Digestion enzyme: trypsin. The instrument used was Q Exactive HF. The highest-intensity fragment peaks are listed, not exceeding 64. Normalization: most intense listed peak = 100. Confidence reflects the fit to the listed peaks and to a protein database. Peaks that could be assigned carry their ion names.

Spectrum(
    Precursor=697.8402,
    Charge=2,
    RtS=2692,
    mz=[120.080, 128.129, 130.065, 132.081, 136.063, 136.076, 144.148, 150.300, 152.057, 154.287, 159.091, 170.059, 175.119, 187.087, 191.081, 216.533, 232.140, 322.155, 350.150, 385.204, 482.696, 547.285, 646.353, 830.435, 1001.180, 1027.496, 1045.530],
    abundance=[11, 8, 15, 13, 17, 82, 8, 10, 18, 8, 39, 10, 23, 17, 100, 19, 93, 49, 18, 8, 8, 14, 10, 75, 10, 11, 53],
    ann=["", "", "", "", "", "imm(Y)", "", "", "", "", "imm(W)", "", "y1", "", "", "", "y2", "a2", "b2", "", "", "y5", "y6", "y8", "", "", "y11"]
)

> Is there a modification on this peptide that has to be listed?
No, none.

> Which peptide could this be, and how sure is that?
YWGGTPSVTVDGR
P(correct): 0.99
Close rivals: none

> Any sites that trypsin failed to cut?
None present.

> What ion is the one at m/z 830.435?
That's y8 at m/z 830.435, in other words the last 8 residues (PSVTVDGR), charge 1+.